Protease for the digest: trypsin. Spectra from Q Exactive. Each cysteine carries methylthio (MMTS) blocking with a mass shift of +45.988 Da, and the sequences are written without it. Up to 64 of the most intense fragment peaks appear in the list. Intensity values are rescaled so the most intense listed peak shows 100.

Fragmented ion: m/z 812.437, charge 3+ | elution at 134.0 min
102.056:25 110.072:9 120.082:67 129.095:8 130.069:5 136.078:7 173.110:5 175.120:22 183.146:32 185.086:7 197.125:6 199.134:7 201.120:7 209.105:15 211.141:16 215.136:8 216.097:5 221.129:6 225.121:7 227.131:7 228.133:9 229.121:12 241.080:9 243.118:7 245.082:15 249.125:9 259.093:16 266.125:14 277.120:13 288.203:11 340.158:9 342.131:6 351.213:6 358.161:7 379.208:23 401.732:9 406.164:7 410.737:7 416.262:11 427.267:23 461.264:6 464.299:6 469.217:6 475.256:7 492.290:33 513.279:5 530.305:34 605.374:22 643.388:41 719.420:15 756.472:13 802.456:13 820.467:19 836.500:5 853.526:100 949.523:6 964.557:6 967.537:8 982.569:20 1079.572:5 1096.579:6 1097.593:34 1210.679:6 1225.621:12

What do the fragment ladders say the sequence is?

Precursor record: m/z 812.437 | charge 3+ | neutral mass 2434.289 Da.

The y-ion series, read from the C-terminus, with a start of 19.018 (water plus a proton):
y1 175.120: +156.102 = R
y2 288.203: +113.083 = L/I
y3 416.262: +128.059 = Q
y4 530.305: +114.043 = N
y5 643.388: +113.083 = L/I
y6 756.472: +113.084 = L/I
y7 853.526: +97.054 = P
y8 982.569: +129.043 = E
y9 1097.593: +115.024 = D
y10 1210.679: +113.086 = L/I
Last y ion to whole peptide (MH+): 1224.62 = an unread stretch

b series, read from the N-terminus, starting from a proton (1.007):
b2 209.105: +208.098 = possibly A + H (order not shown)
b3 266.125: +57.020 = G
b4 379.208: +113.083 = L/I
b5 492.290: +113.082 = L/I
b6 605.374: +113.084 = L/I
b7 719.420: +114.046 = N
b8 820.467: +101.047 = T
b9 967.537: +147.070 = F
b10 1096.579: +129.042 = E
b11 1225.621: +129.042 = E

Partial sequence: [208.098 Da]GLLLNTFEELDEPLLNQLR. L stands for leucine or isoleucine, which have the same mass.

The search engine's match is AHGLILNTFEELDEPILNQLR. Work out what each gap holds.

The gap of 208.098 is AH, calculated 208.096.
Calculated mass 2434.286 Da; observed 2434.289 Da.

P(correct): 99%
Matched peaks:
Imm-E	102.06
Imm-H	110.07
Imm-F	120.08
y1	175.12
b2	209.11
internal NT	216.10
internal TF-CO	221.13
internal LN	228.13
internal LD	229.12
internal EE-H2O	241.08
internal TF	249.13
internal EE	259.09
b3	266.13
internal FE	277.12
y2	288.20
internal DEP	342.13
a4	351.21
internal ELD	358.16
b4	379.21
b8-H2O^2	401.73
internal FEE	406.16
b8^2	410.74
y3	416.26
y7^2	427.27
a5	464.30
b5	492.29
y4-NH3	513.28
y4	530.31
b6	605.37
y5	643.39
b7	719.42
y6	756.47
b8-H2O	802.46
b8	820.47
y7-NH3	836.50
y7	853.53
b9-H2O	949.52
y8-H2O	964.56
b9	967.54
y8	982.57
b10	1096.58
y9	1097.59
y10	1210.68
b11	1225.62